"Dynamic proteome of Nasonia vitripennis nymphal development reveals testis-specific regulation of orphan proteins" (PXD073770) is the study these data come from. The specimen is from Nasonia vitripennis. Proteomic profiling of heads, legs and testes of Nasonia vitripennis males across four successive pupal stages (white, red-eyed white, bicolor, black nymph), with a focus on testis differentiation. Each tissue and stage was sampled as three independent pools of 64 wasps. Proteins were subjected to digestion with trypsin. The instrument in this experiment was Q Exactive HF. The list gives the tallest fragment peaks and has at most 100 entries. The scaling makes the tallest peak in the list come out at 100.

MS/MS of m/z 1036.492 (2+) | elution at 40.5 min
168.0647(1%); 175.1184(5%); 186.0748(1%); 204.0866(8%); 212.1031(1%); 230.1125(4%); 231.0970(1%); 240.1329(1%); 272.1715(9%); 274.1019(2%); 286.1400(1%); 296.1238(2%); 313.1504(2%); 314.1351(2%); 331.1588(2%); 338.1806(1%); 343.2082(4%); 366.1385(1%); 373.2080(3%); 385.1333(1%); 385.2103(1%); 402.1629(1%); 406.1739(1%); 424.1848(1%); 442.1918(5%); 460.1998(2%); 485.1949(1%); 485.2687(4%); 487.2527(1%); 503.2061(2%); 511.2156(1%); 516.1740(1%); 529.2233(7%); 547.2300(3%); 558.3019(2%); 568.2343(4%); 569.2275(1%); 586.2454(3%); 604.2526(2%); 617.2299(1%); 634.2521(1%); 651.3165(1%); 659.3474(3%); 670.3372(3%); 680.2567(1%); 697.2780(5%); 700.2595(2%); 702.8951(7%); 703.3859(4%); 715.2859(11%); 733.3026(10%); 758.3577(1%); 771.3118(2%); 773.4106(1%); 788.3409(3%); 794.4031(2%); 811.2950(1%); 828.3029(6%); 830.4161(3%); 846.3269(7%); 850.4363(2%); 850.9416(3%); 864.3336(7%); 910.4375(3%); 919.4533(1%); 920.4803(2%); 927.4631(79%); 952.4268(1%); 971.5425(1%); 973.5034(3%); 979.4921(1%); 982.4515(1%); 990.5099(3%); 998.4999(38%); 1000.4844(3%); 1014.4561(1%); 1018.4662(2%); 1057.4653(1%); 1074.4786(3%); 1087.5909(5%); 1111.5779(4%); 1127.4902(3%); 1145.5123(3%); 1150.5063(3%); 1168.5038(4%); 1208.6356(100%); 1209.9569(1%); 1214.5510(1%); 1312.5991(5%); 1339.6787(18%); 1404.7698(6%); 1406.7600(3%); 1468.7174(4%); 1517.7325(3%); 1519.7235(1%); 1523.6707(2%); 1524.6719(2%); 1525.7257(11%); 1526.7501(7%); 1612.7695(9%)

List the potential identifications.
ETTQSGEMPIAPGNTSQAPR (99%)

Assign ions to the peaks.
ion	m/z
y1	175.1184
y2	272.1715
y3	343.2082
y5	558.3019
y6	659.3474
y8	830.4161
y9	927.4631
y10	998.4999
y11	1111.5779
y12	1208.6356
y13	1339.6787
y13 2+	670.3372
y14	1468.7174
y15	1525.7257
y16	1612.7695
b2	231.0970
b4	460.1998
b5	547.2300
b6	604.2526
b7	733.3026
b8	864.3336
b10	1074.4786
b11	1145.5123
y9-NH3	910.4375
b3-H2O	314.1351
b4-H2O	442.1918
b5-H2O	529.2233
b6-H2O	586.2454
b7-H2O	715.2859
b8-H2O	846.3269
b10-NH3	1057.4653
b11-H2O	1127.4902
internal TQ-H2O	212.1031
internal TQ	230.1125
internal SGE	274.1019
internal TTQ-H2O	313.1504
internal TTQ	331.1588
internal QSGE	402.1629